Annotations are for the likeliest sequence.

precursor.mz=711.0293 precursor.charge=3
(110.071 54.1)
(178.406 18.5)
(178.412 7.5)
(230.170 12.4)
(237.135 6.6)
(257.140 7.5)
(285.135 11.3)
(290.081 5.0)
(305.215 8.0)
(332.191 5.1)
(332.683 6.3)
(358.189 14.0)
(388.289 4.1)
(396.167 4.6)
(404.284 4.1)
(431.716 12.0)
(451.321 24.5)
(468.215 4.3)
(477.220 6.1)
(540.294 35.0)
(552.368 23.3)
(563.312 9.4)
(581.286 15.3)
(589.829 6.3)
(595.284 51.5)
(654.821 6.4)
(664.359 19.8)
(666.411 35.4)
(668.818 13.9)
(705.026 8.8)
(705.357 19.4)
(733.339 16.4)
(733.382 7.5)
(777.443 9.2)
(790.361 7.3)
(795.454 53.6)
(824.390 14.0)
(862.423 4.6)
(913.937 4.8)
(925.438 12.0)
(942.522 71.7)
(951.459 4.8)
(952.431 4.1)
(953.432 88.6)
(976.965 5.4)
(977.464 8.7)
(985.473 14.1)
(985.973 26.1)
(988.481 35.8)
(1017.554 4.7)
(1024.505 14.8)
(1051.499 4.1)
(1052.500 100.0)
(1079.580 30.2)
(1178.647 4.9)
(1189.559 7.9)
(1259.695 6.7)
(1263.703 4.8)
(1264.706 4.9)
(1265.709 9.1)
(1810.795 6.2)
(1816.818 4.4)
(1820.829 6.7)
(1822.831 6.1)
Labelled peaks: 451.32 -> y1 +K(tmtpro), 552.37 -> y2 +T, 666.41 -> y3 +N, 795.45 -> y4 +E, 942.52 -> y5 +F, 1079.58 -> y6 +H, 540.29 -> y6^2+, 1178.65 -> y7 +V, 589.83 -> y7^2+, 563.31 -> b3 +(tmtpro)-GSN, 664.36 -> b4 +T, 824.39 -> b5 +C(cam), 953.43 -> b6 +E, 1052.50 -> b7 +V, 1189.56 -> b8 +H, 595.28 -> b8^2+, 668.82 -> b9^2+ +F, 733.34 -> b10^2+ +E, 790.36 -> b11^2+ +N, 777.44 -> y4-18, 925.44 -> a6, 1024.51 -> a7, 705.03 -> parent-18^3+, 705.36 -> parent-17^3+, 237.14 -> internal VH, 257.14 -> internal HF-28, 285.14 -> internal HF, 290.08 -> internal C(cam)E, 110.07 -> H immonium, 305.22 -> cleaved tag
Sequences that fit:
- (tmtpro)-GSNTC(cam)EVHFENTK(tmtpro) (99%)
Modified residues: a TMTpro tag on the N-terminus, carbamidomethylation on C5 and a TMTpro tag on K13
Calculated mass: 2130.0661 Da
Mass error: -0.0 ppm
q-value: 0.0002
Protein: Complex I assembly factor ACAD9, mitochondrial (ACAD9, Q9H845)
Location: 267-279
Organism: Homo sapiens
Residues the ladder does not order: G1-N3

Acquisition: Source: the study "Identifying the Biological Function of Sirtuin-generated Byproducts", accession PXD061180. Source species: Homo sapiens. Conditions of this sample: strain: HCT116; material: cell lysate; extract: soluble fraction after 48-58 °C heat gradient; multiplexed treatments: water control, O-acetyl-ADP-ribose, ADP-ribose, nicotinamide, NAD, AMP (1 mM each). Protease: trypsin. MS instrument: Orbitrap Fusion Lumos | fragmentation: HCD.